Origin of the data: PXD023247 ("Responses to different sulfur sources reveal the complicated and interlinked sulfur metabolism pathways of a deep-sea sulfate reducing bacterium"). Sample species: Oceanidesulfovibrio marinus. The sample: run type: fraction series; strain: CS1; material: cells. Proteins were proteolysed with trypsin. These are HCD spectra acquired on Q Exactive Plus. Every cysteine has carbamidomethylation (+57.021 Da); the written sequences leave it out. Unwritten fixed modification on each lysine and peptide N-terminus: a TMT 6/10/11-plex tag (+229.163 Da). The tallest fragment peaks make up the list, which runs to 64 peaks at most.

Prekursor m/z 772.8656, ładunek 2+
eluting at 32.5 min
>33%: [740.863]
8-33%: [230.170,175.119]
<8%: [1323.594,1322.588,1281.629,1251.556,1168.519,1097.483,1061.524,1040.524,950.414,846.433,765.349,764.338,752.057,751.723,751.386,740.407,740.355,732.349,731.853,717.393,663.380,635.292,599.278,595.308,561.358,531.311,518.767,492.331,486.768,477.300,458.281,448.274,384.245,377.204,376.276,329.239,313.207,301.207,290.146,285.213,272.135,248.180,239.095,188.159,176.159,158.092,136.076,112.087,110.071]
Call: M[+15.9949]AFWESQMNR [0.90]
PTMs: oxidation on M1
Molecular formula: C64[13C]4H102N17[15N]O19S2
Cleavages seen: 6 of 9
Source protein: 4Fe-4S dicluster domain-containing protein (DQK91_21730, A0A6P1ZAH7)
Protein positions: 196-205
Protein's organism: Oceanidesulfovibrio marinus
Observed mass: 1543.717 Da
Order not shown by the fragments: S6-N9
Ion assignments: 740.863 = p-CH4SO²⁺ | 230.170 = intact tag | 175.119 = y1 | 635.292 = y5 | 1168.519 = y9 | 846.433 = b5-CH4SO | 272.135 = y2-NH3 | 531.311 = b3-CH4SO | 377.204 = b1 | 950.414 = y7 | 1097.483 = y8 | 384.245 = b2-CH4SO | 764.338 = y6 | 717.393 = b4-CH4SO | 1061.524 = b7-CH4SO | 158.092 = y1-NH3 | 112.087 = imm R-NH3 | 595.308 = b3